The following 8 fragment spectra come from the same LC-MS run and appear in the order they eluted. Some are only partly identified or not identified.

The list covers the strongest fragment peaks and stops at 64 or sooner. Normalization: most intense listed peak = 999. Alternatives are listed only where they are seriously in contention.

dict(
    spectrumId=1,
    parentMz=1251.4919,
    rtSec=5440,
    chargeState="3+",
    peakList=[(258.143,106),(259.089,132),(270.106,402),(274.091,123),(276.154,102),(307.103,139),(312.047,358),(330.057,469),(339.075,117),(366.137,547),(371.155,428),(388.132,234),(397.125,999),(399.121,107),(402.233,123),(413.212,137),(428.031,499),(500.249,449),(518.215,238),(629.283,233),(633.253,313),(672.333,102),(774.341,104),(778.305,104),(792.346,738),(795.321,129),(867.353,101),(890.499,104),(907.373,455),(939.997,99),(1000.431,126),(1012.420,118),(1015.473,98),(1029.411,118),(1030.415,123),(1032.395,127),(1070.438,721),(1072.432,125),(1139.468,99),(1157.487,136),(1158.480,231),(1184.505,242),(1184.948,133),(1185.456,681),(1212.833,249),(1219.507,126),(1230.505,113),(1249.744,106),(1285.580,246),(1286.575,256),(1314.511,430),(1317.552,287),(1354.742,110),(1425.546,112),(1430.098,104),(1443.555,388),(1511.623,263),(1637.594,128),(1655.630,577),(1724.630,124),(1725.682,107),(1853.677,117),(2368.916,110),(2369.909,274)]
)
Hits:
  TPGDFNYAYQKPESTTES[Phospho]PDEEDYDYESHEK picked at isotope +1	moderate, 75%
  TPGDFN[Deamidated]YAYQKPES[Phospho]TTESPDEEDYDYESHEK	very low, 15%
Protein: Microtubule-associated protein 1B (Map1b, P15205)
Organism: Rattus norvegicus
Fragment assignments for the leading candidate: 276.154 (y2+), 413.212 (y3+), 500.249 (y4+), 629.283 (y5+), 792.346 (y6+), 907.373 (y7+), 1070.438 (y8+), 1185.456 (y9+), 1314.511 (y10+), 1443.555 (y11+), 1655.630 (y13+), 371.155 (b4+), 518.215 (b5+), 795.321 (b7+), 1157.487 (b10+), 1285.580 (b11+), 1219.507 (b21++), 258.143 (y2-H2O+), 774.341 (y6-H2O+), 1425.546 (y11-H2O+), 1637.594 (y13-H2O+), 1724.630 (y14-H3PO4+), 1853.677 (y15-H3PO4+), 2368.916 (y20-H3PO4+), 1184.948 (y20-H3PO4++), 1430.098 (y24-H3PO4++), 1511.623 (y25-H3PO4++), 778.305 (b7-NH3+), 1012.420 (b9-NH3+), 1139.468 (b10-H2O+), 259.089 (internal-EE), 270.106 (internal-PGD), 1286.575 (b11+ iso1), 2369.909 (y20-H3PO4+ iso1)

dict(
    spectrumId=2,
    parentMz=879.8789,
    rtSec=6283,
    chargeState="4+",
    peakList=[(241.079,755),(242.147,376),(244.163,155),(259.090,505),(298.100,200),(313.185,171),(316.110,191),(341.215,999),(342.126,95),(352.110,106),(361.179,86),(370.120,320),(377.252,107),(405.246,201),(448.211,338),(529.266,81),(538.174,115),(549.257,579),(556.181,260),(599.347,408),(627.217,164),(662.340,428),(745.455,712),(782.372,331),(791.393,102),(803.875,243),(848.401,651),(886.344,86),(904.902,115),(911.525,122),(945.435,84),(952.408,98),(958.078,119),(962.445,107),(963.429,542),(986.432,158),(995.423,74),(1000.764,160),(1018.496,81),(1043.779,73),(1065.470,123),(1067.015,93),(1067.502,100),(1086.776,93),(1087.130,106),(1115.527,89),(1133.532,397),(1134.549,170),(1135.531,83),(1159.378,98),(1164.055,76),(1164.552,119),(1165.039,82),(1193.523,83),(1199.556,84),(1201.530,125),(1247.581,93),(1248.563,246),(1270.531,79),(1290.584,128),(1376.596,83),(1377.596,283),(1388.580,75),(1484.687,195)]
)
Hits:
  EEEEGAFGEHGSQGTYSDTKENGIN[Deamidated]GELTSADR picked at isotope +1	high, 90%
Modifications: deamidation on N25
Formula: C143H215N41O63
Protein: Microtubule-associated protein 2 (Map2, P15146)
Organism: Rattus norvegicus
Fragment assignments: 361.179 (y3+), 448.211 (y4+), 549.257 (y5+), 662.340 (y6+), 848.401 (y8+), 963.429 (y9+), 1133.532 (y11+), 1247.581 (y12+), 259.090 (b2+), 1115.527 (y11-H2O+), 241.079 (b2-H2O+), 370.120 (b3-H2O+), 556.181 (b5-H2O+), 627.217 (b6-H2O+), 298.100 (internal-EEG-H2O), 316.110 (internal-EEG)

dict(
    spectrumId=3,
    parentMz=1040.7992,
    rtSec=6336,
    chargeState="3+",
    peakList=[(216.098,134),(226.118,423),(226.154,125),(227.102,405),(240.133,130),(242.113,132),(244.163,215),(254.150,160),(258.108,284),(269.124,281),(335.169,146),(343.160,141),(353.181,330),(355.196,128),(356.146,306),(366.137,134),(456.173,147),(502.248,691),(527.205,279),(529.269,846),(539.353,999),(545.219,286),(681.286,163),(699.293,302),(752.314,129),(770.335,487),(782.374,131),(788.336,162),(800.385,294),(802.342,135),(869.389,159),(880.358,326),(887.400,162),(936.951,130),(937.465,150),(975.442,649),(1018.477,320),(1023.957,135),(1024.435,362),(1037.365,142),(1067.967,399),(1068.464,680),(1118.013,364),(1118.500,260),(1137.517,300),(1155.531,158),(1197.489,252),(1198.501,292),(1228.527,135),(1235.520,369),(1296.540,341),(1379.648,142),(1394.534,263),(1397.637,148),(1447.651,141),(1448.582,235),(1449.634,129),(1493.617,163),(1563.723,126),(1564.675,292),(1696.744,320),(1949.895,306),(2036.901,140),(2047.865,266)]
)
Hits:
  ASAEGEATAVVSPGVTQ[Deamidated]AVVEEHC[Carbamidomethyl]AS[Phospho]PEEK	high, 90%
Modifications: deamidation on Q17, carbamidomethylation on C24 and phosphorylation on S26
Formula: C126H203N34O54PS
Error: +3.7 ppm
Protein: Microtubule-associated protein 1B (Map1b, P15205)
Organism: Rattus norvegicus
Fragment assignments: 502.248 (y4+), 1037.365 (y8+), 1394.534 (y11+), 1493.617 (y12+), 2047.865 (y18+), 1024.435 (y18++), 1067.967 (y19++), 545.219 (b6+), 788.336 (b9+), 887.400 (b10+), 802.342 (y7-H3PO4+), 1197.489 (y10-H3PO4+), 1296.540 (y11-H3PO4+), 1696.744 (y15-H3PO4+), 1949.895 (y18-H3PO4+), 975.442 (y18-H3PO4++), 2036.901 (y19-H3PO4+), 1118.013 (y21-H3PO4++), 527.205 (b6-H2O+), 699.293 (b8-H2O+), 770.335 (b9-H2O+), 869.389 (b10-H2O+), 242.113 (internal-SPG), 254.150 (internal-PGV), 258.108 (internal-AEG), 355.196 (internal-PGVT), 356.146 (internal-PEE), 1068.464 (y19++ iso1), 1198.501 (y10-H3PO4+ iso1)

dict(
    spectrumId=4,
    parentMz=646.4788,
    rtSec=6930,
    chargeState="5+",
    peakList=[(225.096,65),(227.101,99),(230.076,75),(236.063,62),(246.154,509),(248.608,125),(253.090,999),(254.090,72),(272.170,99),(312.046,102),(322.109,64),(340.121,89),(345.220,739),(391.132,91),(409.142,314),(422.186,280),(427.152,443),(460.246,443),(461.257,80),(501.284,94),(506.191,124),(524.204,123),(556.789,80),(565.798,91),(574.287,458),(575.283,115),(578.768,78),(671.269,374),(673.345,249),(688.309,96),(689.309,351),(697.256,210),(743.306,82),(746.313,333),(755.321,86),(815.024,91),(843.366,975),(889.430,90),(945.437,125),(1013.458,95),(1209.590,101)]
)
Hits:
  DHSSPFYS[Phospho]PSHNGLLTDHHESLDNDVAR picked at isotope +1	moderate, 75%
  DHSSPFYSPS[Phospho]HNGLLTDHHESLDNDVAR picked at isotope +1	very low, 5%
Too few site-determining ions to place the modification firmly.
Fragment assignments for the leading candidate: 246.154 (y2+), 345.220 (y3+), 460.246 (y4+), 574.287 (y5+), 689.309 (y6+), 889.430 (y8+), 253.090 (b2+), 340.121 (b3+), 427.152 (b4+), 524.204 (b5+), 671.269 (b6+), 746.313 (y13-NH3++), 1013.458 (y18-NH3++), 322.109 (b3-H2O+), 409.142 (b4-H2O+), 506.191 (b5-H2O+), 225.096 (a2+), 230.076 (internal-DN)

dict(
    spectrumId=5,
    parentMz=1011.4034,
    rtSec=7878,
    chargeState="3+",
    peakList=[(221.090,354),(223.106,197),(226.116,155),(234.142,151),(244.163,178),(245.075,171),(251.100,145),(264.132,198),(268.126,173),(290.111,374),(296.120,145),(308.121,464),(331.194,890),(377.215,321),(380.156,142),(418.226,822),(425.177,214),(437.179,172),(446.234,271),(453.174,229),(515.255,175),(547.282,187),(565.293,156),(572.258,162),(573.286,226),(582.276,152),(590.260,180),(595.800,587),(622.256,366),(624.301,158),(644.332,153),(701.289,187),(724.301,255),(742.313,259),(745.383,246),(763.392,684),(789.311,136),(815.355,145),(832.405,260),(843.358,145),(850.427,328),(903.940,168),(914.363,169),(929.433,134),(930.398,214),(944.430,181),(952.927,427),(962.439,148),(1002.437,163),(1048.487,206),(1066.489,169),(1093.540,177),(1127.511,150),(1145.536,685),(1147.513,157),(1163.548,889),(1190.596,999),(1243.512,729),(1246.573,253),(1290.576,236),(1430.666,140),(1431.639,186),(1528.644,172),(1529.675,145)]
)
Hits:
  GYSYFTGS[Phospho]SPPLS[Phospho]PSTPSES[Phospho]PTFSPSK	moderate, 80%
  GYSYFTGS[Phospho]SPPLS[Phospho]PSTPS[Phospho]ESPTFSPSK	very low, 5%
  GYSYFTGSS[Phospho]PPLS[Phospho]PS[Phospho]TPSESPTFSPSK	very low, 5%
Too few site-determining ions to place the modification firmly.
Protein: Protein bassoon (Bsn, O88778)
Organism: Rattus norvegicus
Fragment assignments for the leading candidate: 234.142 (y2+), 331.194 (y3+), 418.226 (y4+), 565.293 (y5+), 763.392 (y7+), 1243.512 (y11+), 622.256 (y11++), 1528.644 (y14+), 221.090 (b2+), 308.121 (b3+), 547.282 (y5-H2O+), 745.383 (y7-H2O+), 832.405 (y8-H3PO4+), 1048.487 (y10-H3PO4+), 1145.536 (y11-H3PO4+), 1246.573 (y12-H3PO4+), 1430.666 (y14-H3PO4+), 952.927 (y18-H3PO4++), 290.111 (b3-H2O+), 453.174 (b4-H2O+), 701.289 (b6-H2O+), 223.106 (internal-YS-CO), 251.100 (internal-YS)

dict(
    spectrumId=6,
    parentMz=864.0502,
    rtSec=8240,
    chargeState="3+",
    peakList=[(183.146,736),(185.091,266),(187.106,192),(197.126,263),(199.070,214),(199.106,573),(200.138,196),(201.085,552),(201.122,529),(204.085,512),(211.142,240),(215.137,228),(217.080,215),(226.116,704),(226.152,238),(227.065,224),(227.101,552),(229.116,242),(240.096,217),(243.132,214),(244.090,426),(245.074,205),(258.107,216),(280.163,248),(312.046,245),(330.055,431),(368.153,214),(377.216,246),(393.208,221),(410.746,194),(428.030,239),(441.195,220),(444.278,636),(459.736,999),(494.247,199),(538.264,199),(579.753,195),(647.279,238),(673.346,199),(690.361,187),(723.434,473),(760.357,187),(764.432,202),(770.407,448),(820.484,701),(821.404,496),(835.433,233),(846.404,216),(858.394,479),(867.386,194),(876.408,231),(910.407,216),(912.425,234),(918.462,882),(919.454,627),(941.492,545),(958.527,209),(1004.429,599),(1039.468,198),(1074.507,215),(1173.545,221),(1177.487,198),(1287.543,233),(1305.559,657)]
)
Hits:
  TPS[Phospho]PLALEDTAELSS[Phospho]PPLS[Phospho]PTVK	moderate, 75%
  T[Phospho]PSPLALEDTAELSS[Phospho]PPLS[Phospho]PTVK	very low, 5%
  TPS[Phospho]PLALEDTAELS[Phospho]SPPLS[Phospho]PTVK	very low, 5%
Too few site-determining ions to place the modification firmly.
Protein: Lymphocyte-specific protein 1 (Lsp1, A0A8I5ZYW3)
Organism: Rattus norvegicus
Fragment assignments for the leading candidate: 444.278 (y4+), 821.404 (y7+), 918.462 (y8+), 459.736 (y8++), 199.106 (b2+), 647.279 (b6+), 760.357 (b7+), 1004.429 (b9+), 1305.559 (b12+), 723.434 (y7-H3PO4+), 820.484 (y8-H3PO4+), 410.746 (y8-H3PO4++), 494.247 (y9-H3PO4++), 1074.507 (y10-H3PO4+), 1287.543 (b12-H2O+)

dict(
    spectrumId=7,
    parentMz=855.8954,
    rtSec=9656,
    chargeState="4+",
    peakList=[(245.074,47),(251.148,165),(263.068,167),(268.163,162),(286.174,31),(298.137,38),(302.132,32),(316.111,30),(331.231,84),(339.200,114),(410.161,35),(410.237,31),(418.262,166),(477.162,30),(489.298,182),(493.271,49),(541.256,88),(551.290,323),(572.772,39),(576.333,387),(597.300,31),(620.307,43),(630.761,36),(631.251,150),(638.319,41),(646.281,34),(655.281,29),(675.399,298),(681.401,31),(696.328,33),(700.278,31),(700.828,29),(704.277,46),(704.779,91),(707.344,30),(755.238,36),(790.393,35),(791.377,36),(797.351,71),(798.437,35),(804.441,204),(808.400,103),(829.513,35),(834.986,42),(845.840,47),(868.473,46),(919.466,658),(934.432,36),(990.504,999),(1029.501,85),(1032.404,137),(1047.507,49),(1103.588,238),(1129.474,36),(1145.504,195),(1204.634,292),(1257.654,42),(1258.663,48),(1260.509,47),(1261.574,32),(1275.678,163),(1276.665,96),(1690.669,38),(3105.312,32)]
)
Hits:
  HLSNVSS[Phospho]TGS[Phospho]IDM[Oxidation]VDSPQLATLADEVSASLAK picked at isotope +1	low, 45%
  HLSNVSST[Phospho]GS[Phospho]IDM[Oxidation]VDSPQLATLADEVSASLAK picked at isotope +1	very low, 25%
  HLSNVS[Phospho]STGS[Phospho]IDM[Oxidation]VDSPQLATLADEVSASLAK picked at isotope +1	very low, 10%
  HLSNVSS[Phospho]T[Phospho]GSIDM[Oxidation]VDSPQLATLADEVSASLAK picked at isotope +1	very low, 10%
Too few site-determining ions to place the modification firmly.
Fragment assignments for the leading candidate: 331.231 (y3+), 418.262 (y4+), 489.298 (y5+), 576.333 (y6+), 675.399 (y7+), 804.441 (y8+), 919.466 (y9+), 990.504 (y10+), 1103.588 (y11+), 1204.634 (y12+), 1275.678 (y13+), 251.148 (b2+), 551.290 (b5+), 638.319 (b6+), 1257.654 (y13-H2O+), 798.437 (y16-H2O++), 620.307 (b6-H2O+), 707.344 (b7-H3PO4+), 1032.404 (b10-H3PO4+), 1260.509 (b12-H3PO4+), 630.761 (b12-H3PO4++), 704.277 (b13-H3PO4++), 245.074 (internal-DE), 263.068 (internal-DM[Oxidation]), 268.163 (internal-LAT-H2O), 286.174 (internal-LAT), 302.132 (internal-VDS), 316.111 (internal-ADE), 339.200 (internal-PQL), 410.237 (internal-PQLA), 477.162 (internal-DM[Oxidation]VD), 704.779 (b13-H3PO4++ iso1), 1258.663 (y13-H2O+ iso1)

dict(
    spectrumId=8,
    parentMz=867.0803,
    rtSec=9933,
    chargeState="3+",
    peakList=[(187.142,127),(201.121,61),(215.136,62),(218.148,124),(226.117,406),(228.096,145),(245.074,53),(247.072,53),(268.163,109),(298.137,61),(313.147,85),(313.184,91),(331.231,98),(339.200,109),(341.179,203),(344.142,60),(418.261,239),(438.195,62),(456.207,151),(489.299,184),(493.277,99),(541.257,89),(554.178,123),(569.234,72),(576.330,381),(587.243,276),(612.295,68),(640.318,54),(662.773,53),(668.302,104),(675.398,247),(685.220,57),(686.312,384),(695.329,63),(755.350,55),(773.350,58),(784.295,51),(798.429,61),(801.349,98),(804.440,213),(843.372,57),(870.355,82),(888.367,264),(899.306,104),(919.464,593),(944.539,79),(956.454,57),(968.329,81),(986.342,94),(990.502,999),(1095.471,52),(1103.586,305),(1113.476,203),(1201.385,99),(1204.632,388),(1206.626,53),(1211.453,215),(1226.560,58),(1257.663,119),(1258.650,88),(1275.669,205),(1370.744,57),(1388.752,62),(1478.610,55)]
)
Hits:
  TGS[Phospho]IDMVDSPQLATLADEVSASLAK	moderate, 65%
  T[Phospho]GSIDMVDSPQLATLADEVSASLAK	very low, 30%
Too few site-determining ions to place the modification firmly.
Fragment assignments for the leading candidate: 218.148 (y2+), 331.231 (y3+), 418.261 (y4+), 489.299 (y5+), 576.330 (y6+), 675.398 (y7+), 804.440 (y8+), 919.464 (y9+), 990.502 (y10+), 1103.586 (y11+), 1204.632 (y12+), 1275.669 (y13+), 1388.752 (y14+), 554.178 (b5+), 685.220 (b6+), 784.295 (b7+), 899.306 (b8+), 986.342 (b9+), 1211.453 (b11+), 201.121 (y2-NH3+), 1257.663 (y13-H2O+), 1258.650 (y13-NH3+), 1370.744 (y14-H2O+), 798.429 (y16-H2O++), 228.096 (b3-H3PO4+), 341.179 (b4-H3PO4+), 456.207 (b5-H3PO4+), 587.243 (b6-H3PO4+), 686.312 (b7-H3PO4+), 888.367 (b9-H3PO4+), 968.329 (b9-H2O+), 1113.476 (b11-H3PO4+), 1226.560 (b12-H3PO4+), 1478.610 (b14-H2O+), 187.142 (internal-TL-CO), 215.136 (internal-TL), 226.117 (internal-PQ), 245.074 (internal-DE), 247.072 (internal-DM), 313.147 (internal-SPQ), 313.184 (internal-QLA), 339.200 (internal-PQL), 344.142 (internal-DEV)

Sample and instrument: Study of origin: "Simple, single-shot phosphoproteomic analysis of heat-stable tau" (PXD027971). The study covers Macaca mulatta and Rattus norvegicus. The enzyme used for digestion was trypsin. Source instrument: Q Exactive.